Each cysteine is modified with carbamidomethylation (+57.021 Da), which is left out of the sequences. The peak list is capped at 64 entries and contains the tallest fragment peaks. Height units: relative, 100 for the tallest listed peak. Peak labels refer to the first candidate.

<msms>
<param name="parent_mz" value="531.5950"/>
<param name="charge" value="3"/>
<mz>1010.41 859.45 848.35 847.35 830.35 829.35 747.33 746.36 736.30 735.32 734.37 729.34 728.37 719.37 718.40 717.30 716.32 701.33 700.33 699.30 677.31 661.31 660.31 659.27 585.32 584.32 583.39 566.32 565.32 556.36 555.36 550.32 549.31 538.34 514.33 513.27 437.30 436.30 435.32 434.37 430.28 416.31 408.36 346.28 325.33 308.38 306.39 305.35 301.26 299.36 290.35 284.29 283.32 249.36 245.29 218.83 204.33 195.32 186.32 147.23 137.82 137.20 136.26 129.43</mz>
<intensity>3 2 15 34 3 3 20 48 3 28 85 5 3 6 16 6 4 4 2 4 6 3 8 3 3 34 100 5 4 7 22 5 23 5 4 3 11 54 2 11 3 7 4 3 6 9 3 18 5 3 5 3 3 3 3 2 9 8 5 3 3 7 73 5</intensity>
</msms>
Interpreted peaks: 583.39 (b5+), 734.37 (y7+), 136.26 (Imm-Y), 436.30 (b4+), 746.36 (b6+), 584.32 (b5+ 13C), 847.35 (y8+), 735.32 (y7+ 13C), 549.31 (y5+), 555.36 (a5+), 747.33 (b6+ 13C), 305.35 (y3+), 718.40 (a6+), 848.35 (y8+ 13C), 437.30 (b4+ 13C), 434.37 (y4+), 308.38 (b3+), 204.33 (y2+), 660.31 (y6-NH3+), 195.32 (b2+), 416.31 (y4-H2O+), 677.31 (y6+), 550.32 (y5+ 13C), 566.32 (b5-NH3+), 565.32 (b5-H2O+), 1010.41 (y9+), 661.31 (y6-NH3+ 13C), 430.28 (b7++), 147.23 (y1+), 859.45 (b7+), 435.32 (y4+ 13C)
Peptide matches:
#1 HGLQFYLGQDETGK: 0.99
Elemental formula: C71H105N19O23; Monoisotopic mass: 1591.7631 Da; Precursor error: +0.1 ppm; Intensity explained: 84%; Protein match: Hemolysin-type calcium-binding region (Tery_0419, Q119E3); Protein positions: 183-196; Organism: Trichodesmium erythraeum; Cleavage: one end was not made by the enzyme

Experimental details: Sample origin: Trichodesmium erythraeum IMS101. The sample: strain: IMS101. Protease: trypsin. Instrument = Orbitrap Fusion. The fragment scans are low resolution (about ±0.5 m/z).